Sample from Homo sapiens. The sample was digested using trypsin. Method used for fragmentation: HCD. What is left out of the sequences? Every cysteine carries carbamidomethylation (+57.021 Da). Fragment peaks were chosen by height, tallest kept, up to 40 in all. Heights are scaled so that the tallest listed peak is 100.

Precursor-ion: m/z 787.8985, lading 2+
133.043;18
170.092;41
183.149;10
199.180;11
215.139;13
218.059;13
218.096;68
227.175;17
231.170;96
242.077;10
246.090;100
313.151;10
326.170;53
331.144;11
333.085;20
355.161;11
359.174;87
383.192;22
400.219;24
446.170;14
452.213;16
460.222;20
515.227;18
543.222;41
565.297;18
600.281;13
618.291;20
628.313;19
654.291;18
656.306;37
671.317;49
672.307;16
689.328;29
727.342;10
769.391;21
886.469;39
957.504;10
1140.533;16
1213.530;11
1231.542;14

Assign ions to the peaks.
231.170 y(2) +LV
886.469 y(8)
957.504 y(9) +A
246.090 b(2) +NM
359.174 b(3) +I
460.222 b(4) +T
618.291 b(6) +GT
689.328 b(7) +A
1231.542 b(12)
600.281 b(6)-H2O
671.317 b(7)-H2O
672.307 b(7)-NH3
1213.530 b(12)-H2O
218.096 a(2)
199.180 internal-IL-CO
215.139 internal-IT
218.059 internal-GC
227.175 internal-IL
326.170 internal-PLD
331.144 internal-GCI
333.085 internal-DGC
383.192 internal-PLDG
446.170 internal-LDGC
543.222 internal-PLDGC
656.306 internal-PLDGCI
133.043 imm. C(cam)

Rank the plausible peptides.
NMITGTAPLDGCILV
Match confidence: 99%

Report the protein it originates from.
Elongation factor Tu, mitochondrial (TUFM, P49411), residues 139 to 153.

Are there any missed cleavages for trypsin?
No missed sites.

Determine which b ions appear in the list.
b2, b3, b4, b6, b7 and b12.